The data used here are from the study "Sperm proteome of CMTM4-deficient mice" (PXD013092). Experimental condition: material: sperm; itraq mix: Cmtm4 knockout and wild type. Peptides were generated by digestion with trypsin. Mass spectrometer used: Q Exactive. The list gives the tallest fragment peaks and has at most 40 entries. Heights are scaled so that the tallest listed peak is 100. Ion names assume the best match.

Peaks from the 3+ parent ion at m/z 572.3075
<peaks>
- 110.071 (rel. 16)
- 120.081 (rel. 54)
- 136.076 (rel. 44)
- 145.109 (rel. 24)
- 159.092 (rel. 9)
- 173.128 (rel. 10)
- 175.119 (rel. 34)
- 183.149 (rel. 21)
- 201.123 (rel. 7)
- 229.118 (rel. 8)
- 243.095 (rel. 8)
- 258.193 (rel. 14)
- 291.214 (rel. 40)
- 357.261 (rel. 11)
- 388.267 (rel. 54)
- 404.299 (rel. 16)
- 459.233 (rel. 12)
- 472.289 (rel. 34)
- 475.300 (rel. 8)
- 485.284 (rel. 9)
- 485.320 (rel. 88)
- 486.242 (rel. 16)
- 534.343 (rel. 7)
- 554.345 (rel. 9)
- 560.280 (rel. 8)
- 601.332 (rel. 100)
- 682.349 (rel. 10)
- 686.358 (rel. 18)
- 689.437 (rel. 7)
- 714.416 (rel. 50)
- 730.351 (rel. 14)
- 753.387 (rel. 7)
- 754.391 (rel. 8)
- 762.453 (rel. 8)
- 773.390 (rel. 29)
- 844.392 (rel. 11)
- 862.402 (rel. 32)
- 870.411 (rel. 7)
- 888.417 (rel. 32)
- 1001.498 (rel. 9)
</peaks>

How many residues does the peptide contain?
14 residues.

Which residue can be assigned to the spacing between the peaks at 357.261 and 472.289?
The distance between the peaks is 115.028, which fits the residue mass of aspartate (D), 115.027.

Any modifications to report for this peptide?
Yep: an iTRAQ 4-plex tag on the N-terminus.

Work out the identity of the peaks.
175.119	y1 +R
486.242	y4 +SSH
686.358	y6 +LS
773.390	y7 +S
888.417	y8 +D
1001.498	y9 +L
258.193	b1 +[iTRAQ4plex]-I
357.261	b2 +V
472.289	b3 +D
601.332	b4 +E
714.416	b5 +I
870.411	y8-H2O
173.128	internal-SL-CO
201.123	internal-SL
229.118	internal-LD
110.071	imm. H
145.109	cleaved tag

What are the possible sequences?
#1 [iTRAQ4plex]-IVDEILDSLSSSHR 99%

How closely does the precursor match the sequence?
Taking 572.3079 as the calculated m/z, the error equals -0.7 ppm.

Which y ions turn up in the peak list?
y1, y4, y6, y7, y8 and y9.

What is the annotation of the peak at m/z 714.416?
m/z 714.416 = b5; the first 5 residues (IVDEI), charge 1+.